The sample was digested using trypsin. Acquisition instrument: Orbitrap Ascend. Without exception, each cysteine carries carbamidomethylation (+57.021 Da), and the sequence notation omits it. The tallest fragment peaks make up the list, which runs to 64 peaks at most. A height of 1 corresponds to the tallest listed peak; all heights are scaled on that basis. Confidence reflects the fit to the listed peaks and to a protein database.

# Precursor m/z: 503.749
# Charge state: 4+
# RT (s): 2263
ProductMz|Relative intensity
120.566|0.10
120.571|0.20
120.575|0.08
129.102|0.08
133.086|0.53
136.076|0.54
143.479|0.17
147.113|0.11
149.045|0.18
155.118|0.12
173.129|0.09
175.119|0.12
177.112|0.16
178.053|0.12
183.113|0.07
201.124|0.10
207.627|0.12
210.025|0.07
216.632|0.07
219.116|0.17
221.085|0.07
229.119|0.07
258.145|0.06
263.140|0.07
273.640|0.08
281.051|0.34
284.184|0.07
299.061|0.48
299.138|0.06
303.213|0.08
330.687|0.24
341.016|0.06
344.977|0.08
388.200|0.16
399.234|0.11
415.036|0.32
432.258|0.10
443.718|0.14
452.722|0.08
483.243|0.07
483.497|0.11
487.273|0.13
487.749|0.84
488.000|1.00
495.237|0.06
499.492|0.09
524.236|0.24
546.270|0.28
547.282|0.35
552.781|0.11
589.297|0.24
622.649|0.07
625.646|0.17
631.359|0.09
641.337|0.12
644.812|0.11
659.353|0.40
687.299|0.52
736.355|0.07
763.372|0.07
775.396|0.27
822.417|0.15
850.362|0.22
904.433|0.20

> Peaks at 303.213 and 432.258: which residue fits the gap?
Subtraction gives 129.045, which matches the residue mass of glutamate (E) (129.043).

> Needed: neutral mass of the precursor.
The m/z less the proton mass (1.00728), all multiplied by 4, is 2010.967 Da.

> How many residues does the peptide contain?
Its length is 16 residues.

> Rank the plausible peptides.
M[+15.9949]VNYREVTVEDLDEKR
Assignment confidence: 0.99

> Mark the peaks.
136.076: Imm-Y; 175.119: y1; 183.113: b2-CH4SO; 207.627: y3-H2O++; 216.632: y3++; 219.116: a2; 303.213: y2; 330.687: y5++; 388.200: y6++; 432.258: y3; 443.718: y7-H2O++; 452.722: y7++; 487.749: parent-CH4SO++++; 488.000: parent-CH4SO++++ isotope; 499.492: parent-NH3++++; 546.270: b9-NH3++; 547.282: y4; 552.781: y9++; 589.297: y14+++; 775.396: y6; 904.433: y7

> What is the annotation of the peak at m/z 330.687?
At m/z 330.687: y5++, corresponding to the last 5 residues (LDEKR), charge 2+.